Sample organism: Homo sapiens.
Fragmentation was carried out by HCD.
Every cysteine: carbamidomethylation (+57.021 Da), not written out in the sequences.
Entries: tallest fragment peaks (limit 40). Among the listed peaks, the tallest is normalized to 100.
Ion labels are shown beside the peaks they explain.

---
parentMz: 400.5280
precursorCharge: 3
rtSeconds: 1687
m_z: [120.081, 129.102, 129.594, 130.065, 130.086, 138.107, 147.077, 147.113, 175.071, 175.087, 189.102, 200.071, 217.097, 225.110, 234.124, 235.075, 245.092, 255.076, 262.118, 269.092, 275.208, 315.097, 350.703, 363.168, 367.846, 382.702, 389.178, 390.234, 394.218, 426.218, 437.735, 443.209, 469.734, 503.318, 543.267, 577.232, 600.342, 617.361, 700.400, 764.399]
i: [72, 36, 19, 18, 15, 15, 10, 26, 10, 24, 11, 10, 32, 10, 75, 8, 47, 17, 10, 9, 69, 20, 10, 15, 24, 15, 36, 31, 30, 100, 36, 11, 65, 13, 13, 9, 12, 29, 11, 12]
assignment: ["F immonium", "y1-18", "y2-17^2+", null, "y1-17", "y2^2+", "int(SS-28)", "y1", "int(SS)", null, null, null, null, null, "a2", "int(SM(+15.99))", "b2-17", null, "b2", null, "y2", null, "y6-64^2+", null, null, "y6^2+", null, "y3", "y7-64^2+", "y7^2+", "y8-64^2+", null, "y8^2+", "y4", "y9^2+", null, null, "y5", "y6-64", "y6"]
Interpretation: NFSSM(+15.99)NLDKK
Certainty: very strong
Error: -2.5 ppm
Explained intensity: 75%
Bonds covered: 9 of 9
From protein: Inositol polyphosphate 5-phosphatase OCRL (OCRL, Q01968)
Position in protein: 154-163
Organism: Homo sapiens
Precursor neutral mass: 1198.562 Da
Order not fixed by the main ion series: none